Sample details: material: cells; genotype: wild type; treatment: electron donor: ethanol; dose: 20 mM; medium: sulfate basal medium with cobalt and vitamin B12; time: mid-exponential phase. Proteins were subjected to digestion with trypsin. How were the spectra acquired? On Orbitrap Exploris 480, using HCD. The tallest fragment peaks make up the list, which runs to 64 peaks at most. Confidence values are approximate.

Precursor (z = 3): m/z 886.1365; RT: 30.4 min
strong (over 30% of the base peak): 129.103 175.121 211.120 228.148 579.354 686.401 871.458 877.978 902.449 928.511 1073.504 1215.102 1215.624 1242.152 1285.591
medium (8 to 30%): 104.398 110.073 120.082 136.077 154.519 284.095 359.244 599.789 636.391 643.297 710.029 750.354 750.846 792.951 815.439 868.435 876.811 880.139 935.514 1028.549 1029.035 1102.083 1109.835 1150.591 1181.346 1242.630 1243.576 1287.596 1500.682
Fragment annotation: 175.12 y1 +R; 359.24 y3 +LA; 579.35 y10^2+; 686.40 y12^2+ +VD; 877.98 y16^2+; 935.51 y17^2+ +D; 1028.55 y19^2+ +SV; 1102.08 y20^2+ +F; 228.15 b2 +AR; 902.45 b8; 1073.50 b10 +GN; 1285.59 b12 +PD; 643.30 b12^2+; 750.35 b14^2+ +VD; 815.44 y7-17; 928.51 y8-17; 211.12 b2-17; 880.14 prec-18^3+; 120.08 F immonium
Top candidate: ARPEFSVDGNPDVDIVISTRELAR, 90%
Modifications: none; Formula: C114H186N34O39; Calculated monoisotopic mass: 2655.3616 Da; Mass error: +9.8 ppm; Bond coverage: 10 of 23; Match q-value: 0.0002; Neutral mass: 2655.388 Da